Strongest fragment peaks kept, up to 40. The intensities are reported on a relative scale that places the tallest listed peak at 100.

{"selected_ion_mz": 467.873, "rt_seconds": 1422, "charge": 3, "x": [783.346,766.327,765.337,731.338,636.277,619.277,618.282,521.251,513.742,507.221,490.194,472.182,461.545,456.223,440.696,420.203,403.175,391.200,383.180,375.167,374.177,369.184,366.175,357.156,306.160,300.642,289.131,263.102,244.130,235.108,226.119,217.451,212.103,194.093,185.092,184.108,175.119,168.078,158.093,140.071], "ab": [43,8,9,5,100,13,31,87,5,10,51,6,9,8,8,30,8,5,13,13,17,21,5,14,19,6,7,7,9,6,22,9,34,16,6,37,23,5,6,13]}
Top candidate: (-17.03)-QTYDKFDTNMR (99%)
PTMs: cyclisation to pyroglutamate on the N-terminus
Backbone bonds with an ion: 8 of 10
Observed mass: 1400.597 Da
Residues the ladder does not order: Q1-Y3
Ion assignments: 175.119 [y(1)], 306.160 [y(2)], 420.203 [y(3)], 521.251 [y(4)], 636.277 [y(5)], 783.346 [y(6)], 456.223 [y(7)++], 513.742 [y(8)++], 619.277 [b(5)], 158.093 [y(1)-NH3], 289.131 [y(2)-NH3], 403.175 [y(3)-NH3], 765.337 [y(6)-H2O], 185.092 [a(2)], 235.108 [int. FD-CO], 244.130 [int. DK], 263.102 [int. FD], 391.200 [int. DKF]

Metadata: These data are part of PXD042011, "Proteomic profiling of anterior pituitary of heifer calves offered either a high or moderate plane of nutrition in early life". The specimen is from Bos taurus. Sample details: material: anterior pituitary; treatment: high plane of nutrition; time: 21 weeks of age. The proteins underwent trypsin digestion. For these measurements the instrument was Q Exactive HF and fragmentation was done by HCD.